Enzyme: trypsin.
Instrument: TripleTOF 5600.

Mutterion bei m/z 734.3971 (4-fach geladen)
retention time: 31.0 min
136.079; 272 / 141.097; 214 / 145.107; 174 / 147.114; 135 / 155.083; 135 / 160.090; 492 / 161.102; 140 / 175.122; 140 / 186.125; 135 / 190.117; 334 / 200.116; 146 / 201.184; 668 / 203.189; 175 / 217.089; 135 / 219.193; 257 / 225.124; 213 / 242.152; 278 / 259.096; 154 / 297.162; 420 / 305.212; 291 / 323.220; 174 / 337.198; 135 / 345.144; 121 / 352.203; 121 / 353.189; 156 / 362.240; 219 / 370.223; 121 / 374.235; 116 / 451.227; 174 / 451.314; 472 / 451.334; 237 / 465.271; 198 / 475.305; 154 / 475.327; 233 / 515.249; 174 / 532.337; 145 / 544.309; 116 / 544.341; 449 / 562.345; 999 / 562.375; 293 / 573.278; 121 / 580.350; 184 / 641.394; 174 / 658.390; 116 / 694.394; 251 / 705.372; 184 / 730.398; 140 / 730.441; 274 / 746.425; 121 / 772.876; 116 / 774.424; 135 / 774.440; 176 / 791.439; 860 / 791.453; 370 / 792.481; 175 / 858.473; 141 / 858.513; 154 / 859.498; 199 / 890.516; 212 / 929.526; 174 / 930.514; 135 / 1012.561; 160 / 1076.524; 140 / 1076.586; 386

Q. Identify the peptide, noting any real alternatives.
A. {"(itraq8)-GLSPAQATMGSEQIQLQVPNEK(itraq8)": 0.99}

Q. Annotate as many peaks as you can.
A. 305.212 [intact tag], 362.240 [b1], 451.314 [y1], 475.327 [b2], 544.341 [b3-H2O], 562.345 [b3], 580.350 [y2], 641.394 [b4-H2O], 694.394 [y3], 730.441 [b5], 774.424 [y4-NH3], 791.453 [y4], 858.513 [b6], 890.516 [y5], 929.526 [b7], 1012.561 [b8-H2O]

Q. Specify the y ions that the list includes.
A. y1, y2, y3, y4 and y5.

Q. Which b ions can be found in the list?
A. b1, b2, b3, b5, b6 and b7.

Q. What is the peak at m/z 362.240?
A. m/z 362.240: b1, the first residue (G), charge 1+.